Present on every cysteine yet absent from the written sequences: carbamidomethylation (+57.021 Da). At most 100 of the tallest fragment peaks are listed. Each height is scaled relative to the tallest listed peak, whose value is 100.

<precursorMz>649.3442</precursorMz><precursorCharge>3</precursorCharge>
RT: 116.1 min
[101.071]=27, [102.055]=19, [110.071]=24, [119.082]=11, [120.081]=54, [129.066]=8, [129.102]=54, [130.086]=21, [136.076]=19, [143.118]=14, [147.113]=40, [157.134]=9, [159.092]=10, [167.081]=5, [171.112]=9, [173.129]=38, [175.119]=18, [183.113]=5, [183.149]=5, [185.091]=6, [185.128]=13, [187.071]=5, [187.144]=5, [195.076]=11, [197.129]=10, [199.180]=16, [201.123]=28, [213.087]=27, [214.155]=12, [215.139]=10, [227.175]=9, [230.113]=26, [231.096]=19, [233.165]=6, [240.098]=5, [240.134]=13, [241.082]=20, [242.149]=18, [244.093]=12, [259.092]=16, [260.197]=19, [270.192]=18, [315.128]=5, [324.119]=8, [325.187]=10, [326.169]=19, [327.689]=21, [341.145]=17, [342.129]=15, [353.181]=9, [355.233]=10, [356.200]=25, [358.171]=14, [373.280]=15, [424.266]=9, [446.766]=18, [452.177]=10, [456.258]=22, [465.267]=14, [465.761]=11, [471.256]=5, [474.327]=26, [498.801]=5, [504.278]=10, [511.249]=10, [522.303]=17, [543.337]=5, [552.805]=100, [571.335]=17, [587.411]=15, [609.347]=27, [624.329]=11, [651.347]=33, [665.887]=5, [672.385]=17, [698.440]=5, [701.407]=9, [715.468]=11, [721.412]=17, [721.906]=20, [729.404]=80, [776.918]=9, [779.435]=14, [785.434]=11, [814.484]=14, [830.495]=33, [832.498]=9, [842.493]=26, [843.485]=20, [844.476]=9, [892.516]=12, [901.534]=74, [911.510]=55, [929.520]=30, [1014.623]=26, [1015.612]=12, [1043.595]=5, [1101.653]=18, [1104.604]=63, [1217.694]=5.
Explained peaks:
immonium Q	101.07
a1	102.06
immonium F	120.08
y1	175.12
a2	231.10
b2-H2O	241.08
b2	259.09
internal LPD	326.17
b3-H2O	342.13
internal QLL	355.23
internal TQQ	358.17
y7++	446.77
internal TQQL	471.26
y8++	504.28
y4	522.30
y9++	552.81
y10++	609.35
y5	651.35
y11++	665.89
y12-NH3++	721.41
y6	779.44
y13-NH3++	785.43
y14++	844.48
y7	892.52
y9	1104.60
y10	1217.69
Candidate peptides:
* EETQQLLPDLKEFLSR (near certain, 99%)
Elemental formula: C86H140N22O29; Theoretical neutral mass: 1945.0157 Da; Error: -2.5 ppm; Share of listed intensity explained: 31%; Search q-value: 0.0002; Protein's organism: Mus musculus; Precursor neutral mass: 1945.011 Da
Likely co-fragmented peptide: RLPGFTGLSIADQITLLK, 3+, precursor 648.38. Ions: y1 147.11, y2 260.20, b2 270.19, y3 373.28, b4 424.27, y4 474.33, b5 571.34, y5 587.41, b6 672.39, y6 715.47, b7 729.40, y7 830.50, b8 842.49, y8 901.53, b9 929.52, y9 1014.62, y10 1101.65

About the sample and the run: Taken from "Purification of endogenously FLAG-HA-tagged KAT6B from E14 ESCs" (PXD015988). The origin of the sample is Mus musculus. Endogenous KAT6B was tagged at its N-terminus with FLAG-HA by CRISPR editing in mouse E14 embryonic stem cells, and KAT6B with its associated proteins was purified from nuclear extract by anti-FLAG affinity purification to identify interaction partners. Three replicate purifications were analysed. The enzyme used for digestion was trypsin. Recorded with HCD fragmentation (instrument: Orbitrap Fusion Lumos).